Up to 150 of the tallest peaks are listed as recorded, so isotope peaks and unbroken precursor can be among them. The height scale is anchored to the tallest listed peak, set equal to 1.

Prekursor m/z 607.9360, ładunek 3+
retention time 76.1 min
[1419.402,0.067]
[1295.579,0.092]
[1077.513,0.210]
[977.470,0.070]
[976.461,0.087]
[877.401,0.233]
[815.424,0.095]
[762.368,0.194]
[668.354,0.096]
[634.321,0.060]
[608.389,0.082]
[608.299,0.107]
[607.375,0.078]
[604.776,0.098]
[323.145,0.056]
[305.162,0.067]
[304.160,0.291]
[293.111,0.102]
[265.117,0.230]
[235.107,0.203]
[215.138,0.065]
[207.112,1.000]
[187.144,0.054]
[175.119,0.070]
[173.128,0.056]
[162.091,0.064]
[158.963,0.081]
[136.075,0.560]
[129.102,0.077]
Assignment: SFYESMTVDQSKDER
Estimated confidence: firm, 99%
Close rivals: none found
Modifications: none; Theoretical neutral mass: 1820.7887 Da; Mass error: -1.4 ppm; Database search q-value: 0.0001; Neutral mass: 1820.786 Da; Order taken from the database: S1-F2, Y3-E4, S11-D13
Annotation: 175.119 [y1 +R] | 304.160 [y2 +E] | 634.321 [y5 +SKD] | 762.368 [y6 +Q] | 877.401 [y7 +D] | 976.461 [y8 +V] | 1077.513 [y9 +T] | 604.776 [y10 2+ +M] | 1295.579 [y11 +S] | 235.107 [b2 +SF] | 207.112 [a2] | 265.117 [internal YE-CO] | 293.111 [internal YE] | 136.075 [imm. Y] | 305.162 [y2 isotope] | 977.470 [y8 isotope]

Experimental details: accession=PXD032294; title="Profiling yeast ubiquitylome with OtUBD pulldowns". Organism of origin: Saccharomyces cerevisiae. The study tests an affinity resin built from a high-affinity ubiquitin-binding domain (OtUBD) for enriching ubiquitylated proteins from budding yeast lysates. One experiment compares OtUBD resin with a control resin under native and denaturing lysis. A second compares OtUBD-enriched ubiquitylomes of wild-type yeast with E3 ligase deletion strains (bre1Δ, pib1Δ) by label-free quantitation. Sample details: material: whole cell lysate, affinity pulldown eluate; medium: YPD; time: mid-exponential phase. Protein cleavage by trypsin. The peptides were measured on Q Exactive.